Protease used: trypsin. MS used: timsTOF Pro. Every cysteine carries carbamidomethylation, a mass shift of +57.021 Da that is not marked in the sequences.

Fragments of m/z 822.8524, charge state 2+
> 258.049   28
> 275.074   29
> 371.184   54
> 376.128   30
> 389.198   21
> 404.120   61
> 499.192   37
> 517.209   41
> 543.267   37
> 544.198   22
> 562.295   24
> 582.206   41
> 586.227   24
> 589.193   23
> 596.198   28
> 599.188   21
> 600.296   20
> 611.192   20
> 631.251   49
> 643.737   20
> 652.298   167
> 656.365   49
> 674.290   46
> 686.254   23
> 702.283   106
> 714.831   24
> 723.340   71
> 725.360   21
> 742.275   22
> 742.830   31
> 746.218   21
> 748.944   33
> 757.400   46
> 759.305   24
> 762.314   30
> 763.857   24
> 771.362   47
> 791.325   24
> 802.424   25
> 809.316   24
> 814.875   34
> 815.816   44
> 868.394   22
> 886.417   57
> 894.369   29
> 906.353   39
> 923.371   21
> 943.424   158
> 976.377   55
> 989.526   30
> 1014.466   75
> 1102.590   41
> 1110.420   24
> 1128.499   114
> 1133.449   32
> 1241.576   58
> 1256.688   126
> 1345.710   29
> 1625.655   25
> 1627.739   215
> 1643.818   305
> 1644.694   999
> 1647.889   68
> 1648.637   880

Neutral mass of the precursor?
Applying (m/z − 1.00728) × 2 yields 1643.690 Da.

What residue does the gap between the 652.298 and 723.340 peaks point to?
That is a gap of 71.042, so it matches alanine (A) (residue mass 71.037).

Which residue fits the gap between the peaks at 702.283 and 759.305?
That is a gap of 57.022, so it matches glycine (G) (residue mass 57.021).

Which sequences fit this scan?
{"CNELNAGYAADGYAR": "99%"}

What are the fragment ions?
652.298 [y6]; 723.340 [y7]; 886.417 [y8]; 943.424 [y9]; 1014.466 [y10]; 1128.499 [y11]; 1241.576 [y12]; 742.830 [y14^2+]; 275.074 [b2]; 404.120 [b3]; 517.209 [b4]; 631.251 [b5]; 702.283 [b6]; 759.305 [b7]; 868.394 [y8-H2O]; 258.049 [b2-NH3]; 499.192 [b4-H2O]; 742.275 [b7-NH3]; 976.377 [b9-NH3]; 376.128 [a3]; 674.290 [a6]; 1644.694 [prec]

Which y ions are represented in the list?
y6, y7, y8, y9, y10, y11, y12 and y14.